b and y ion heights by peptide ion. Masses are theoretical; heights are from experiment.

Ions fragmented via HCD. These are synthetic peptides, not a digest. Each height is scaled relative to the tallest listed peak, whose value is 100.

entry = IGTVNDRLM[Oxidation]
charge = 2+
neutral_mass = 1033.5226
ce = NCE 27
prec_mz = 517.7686
m/z,rel_int,assignment
166.053,38,y1
272.160,38,b3
279.137,5,y2
371.229,10,b4
435.238,10,y3
485.272,5,b5
550.265,14,y4
600.299,10,b6
664.308,100,y5
756.400,48,b7
763.377,29,y6
869.484,10,b8

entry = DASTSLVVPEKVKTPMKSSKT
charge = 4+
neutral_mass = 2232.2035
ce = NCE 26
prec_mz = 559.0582
m/z,rel_int,assignment
120.066,16,y1
187.071,38,b2
274.103,12,b3
389.710,3,y7++
487.610,19,y13+++
504.281,3,y9++
520.632,9,y14+++
553.655,16,y15+++
591.350,16,y16+++
620.361,53,y17+++
654.043,38,y18+++
683.054,100,y19+++
705.389,6,b20+++
730.911,41,y13++
778.413,6,y7
780.445,22,y14++
829.979,19,y15++
886.521,6,y16++
930.037,9,y17++

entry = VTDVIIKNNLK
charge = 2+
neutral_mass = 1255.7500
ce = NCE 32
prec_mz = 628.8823
m/z,rel_int,assignment
147.113,15,y1
201.123,33,b2
260.197,8,y2
316.150,97,b3
374.240,5,y3
415.219,44,b4
421.777,14,y7++
471.311,29,y8++
488.283,30,y4
528.303,18,b5
528.824,26,y9++
579.348,59,y10++
616.378,51,y5
729.462,100,y6
842.546,95,y7
941.614,17,y8
997.568,5,b9
1056.641,53,y9
1157.689,9,y10

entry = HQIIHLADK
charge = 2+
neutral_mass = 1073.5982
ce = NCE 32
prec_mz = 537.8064
m/z,rel_int,assignment
147.113,48,y1
262.140,62,y2
266.125,100,b2
292.164,1,y5++
315.180,58,b5++
333.177,54,y3
371.722,31,b6++
379.209,36,b3
407.240,22,b7++
446.261,37,y4
464.754,65,b8++
469.277,13,y8++
492.293,44,b4
583.320,47,y5
629.352,47,b5
696.404,41,y6
742.436,23,b6
809.488,98,y7
813.473,19,b7
928.500,17,b8
937.547,61,y8

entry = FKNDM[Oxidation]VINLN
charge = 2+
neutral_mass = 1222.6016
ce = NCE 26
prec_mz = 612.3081
m/z,rel_int,assignment
133.061,71,y1
246.145,42,y2
276.171,9,b2
360.188,26,y3
376.176,6,b6++
432.718,6,b7++
473.272,7,y4
489.739,41,b8++
546.281,32,b9++
652.276,12,b5
751.344,45,b6
864.428,71,b7
978.471,100,b8
1091.555,37,b9

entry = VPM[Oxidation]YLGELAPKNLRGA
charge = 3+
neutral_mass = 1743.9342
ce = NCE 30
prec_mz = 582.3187
m/z,rel_int,assignment
197.128,12,b2
344.164,6,b3
378.230,100,y7++
413.748,19,y8++
470.290,37,y9++
530.305,25,y5
563.322,44,y11++
619.864,44,y12++
658.399,12,y6
701.396,94,y13++
755.452,87,y7
774.914,62,y14++
806.375,12,b7
823.440,31,y15++
826.489,19,y8
919.459,6,b8
1125.637,12,y11

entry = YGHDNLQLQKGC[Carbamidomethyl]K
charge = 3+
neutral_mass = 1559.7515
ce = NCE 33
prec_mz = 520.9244
m/z,rel_int,assignment
147.113,24,y1
221.092,10,b2
246.634,4,y4++
294.114,4,b5++
307.143,17,y2
310.663,4,y5++
350.656,14,b6++
358.151,29,b3
364.165,87,y3
367.205,14,y6++
414.685,19,b7++
431.234,6,y7++
471.227,7,b8++
473.178,14,b4
487.776,9,y8++
492.260,73,y4
544.798,13,y9++
587.221,49,b5
602.311,74,y10++
620.318,53,y5
627.815,3,b11++
670.841,37,y11++
699.351,43,y12++
700.305,59,b6
707.830,1,b12++
733.403,100,y6
828.363,40,b7
861.461,17,y7
941.448,11,b8
974.545,3,y8
1069.506,4,b9
1088.588,4,y9
1203.615,7,y10

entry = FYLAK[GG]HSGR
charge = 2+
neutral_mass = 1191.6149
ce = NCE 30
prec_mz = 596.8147
m/z,rel_int,assignment
175.119,44,y1
311.139,74,b2
319.172,19,y3
385.207,37,y6++
424.223,28,b3
441.749,96,y7++
456.231,60,y4
523.281,37,y8++
698.369,46,y5
769.406,100,y6
882.490,94,y7